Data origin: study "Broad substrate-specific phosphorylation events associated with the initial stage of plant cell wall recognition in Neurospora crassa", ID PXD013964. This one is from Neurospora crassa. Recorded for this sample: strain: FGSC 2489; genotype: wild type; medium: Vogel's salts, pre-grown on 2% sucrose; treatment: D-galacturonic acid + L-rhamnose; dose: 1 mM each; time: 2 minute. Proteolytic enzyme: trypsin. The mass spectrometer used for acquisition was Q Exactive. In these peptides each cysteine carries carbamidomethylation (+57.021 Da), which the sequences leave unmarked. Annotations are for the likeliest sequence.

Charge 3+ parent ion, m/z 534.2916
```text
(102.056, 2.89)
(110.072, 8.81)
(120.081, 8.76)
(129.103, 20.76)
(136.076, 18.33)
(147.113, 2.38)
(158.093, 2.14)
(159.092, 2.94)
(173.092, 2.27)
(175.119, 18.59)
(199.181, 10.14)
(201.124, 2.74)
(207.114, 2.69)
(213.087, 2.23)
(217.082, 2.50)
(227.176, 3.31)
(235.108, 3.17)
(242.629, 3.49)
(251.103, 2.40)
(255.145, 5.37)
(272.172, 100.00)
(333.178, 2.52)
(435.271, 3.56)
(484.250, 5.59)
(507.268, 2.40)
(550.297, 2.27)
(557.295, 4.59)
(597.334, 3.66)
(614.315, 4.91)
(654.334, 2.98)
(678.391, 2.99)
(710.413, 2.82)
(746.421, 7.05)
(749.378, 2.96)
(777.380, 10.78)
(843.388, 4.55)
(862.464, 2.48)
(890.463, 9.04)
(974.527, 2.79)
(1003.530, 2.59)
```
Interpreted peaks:
ion	m/z
y1	175.12
y3	435.27
y4	550.30
y6	746.42
y8	974.53
y1-NH3	158.09
a2	129.10
imm. E	102.06
imm. H	110.07
imm. F	120.08
imm. Y	136.08
Match: GVYGIHEVPVDFLR
Probability: 90%
Modified residues: none
Chemical formula: C75H113N19O20
Matched intensity: 31%
Bond coverage: 5 of 13
Protein: Thiamine-4 (thi-4, U9W4I4)
Position in protein: 56-69
Species: Neurospora crassa
Order taken from the database: G1-H6, E7-V8, P9-V10, F12-L13